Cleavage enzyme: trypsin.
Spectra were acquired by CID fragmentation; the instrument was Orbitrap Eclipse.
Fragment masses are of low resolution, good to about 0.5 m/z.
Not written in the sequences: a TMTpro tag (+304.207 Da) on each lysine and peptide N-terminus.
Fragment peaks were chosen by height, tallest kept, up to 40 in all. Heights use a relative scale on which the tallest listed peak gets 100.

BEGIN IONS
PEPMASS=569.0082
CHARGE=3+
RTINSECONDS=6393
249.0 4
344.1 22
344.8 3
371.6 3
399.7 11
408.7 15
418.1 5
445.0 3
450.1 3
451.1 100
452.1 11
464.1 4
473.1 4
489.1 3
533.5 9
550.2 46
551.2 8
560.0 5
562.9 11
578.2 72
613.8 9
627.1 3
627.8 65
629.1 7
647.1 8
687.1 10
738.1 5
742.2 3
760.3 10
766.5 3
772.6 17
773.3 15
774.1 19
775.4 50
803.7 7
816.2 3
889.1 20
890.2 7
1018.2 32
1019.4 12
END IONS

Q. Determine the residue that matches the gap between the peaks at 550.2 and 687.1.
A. Peak-to-peak difference 136.9; matches histidine (H), residue mass 137.1.

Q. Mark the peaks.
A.
451.1  y1+
578.2  b8++
627.8  b9++
550.2  y2+
1018.2  b7+
344.1  y3++
889.1  b6+
408.7  y4++
1019.4  b7+ isotope
452.1  y1+ isotope
562.9  p-H2O+++
687.1  y3+
760.3  b5+
551.2  y2+ isotope
647.1  b4+
629.1  b4-H2O+
890.2  b6+ isotope
560.0  b3+
418.1  b1+
464.1  y5-H2O++
473.1  y5++
489.1  b2+
742.2  b5-H2O+
371.6  b5-H2O++
816.2  y4+
445.0  b6++

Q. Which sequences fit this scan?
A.
1. LAASLEEHVK	99%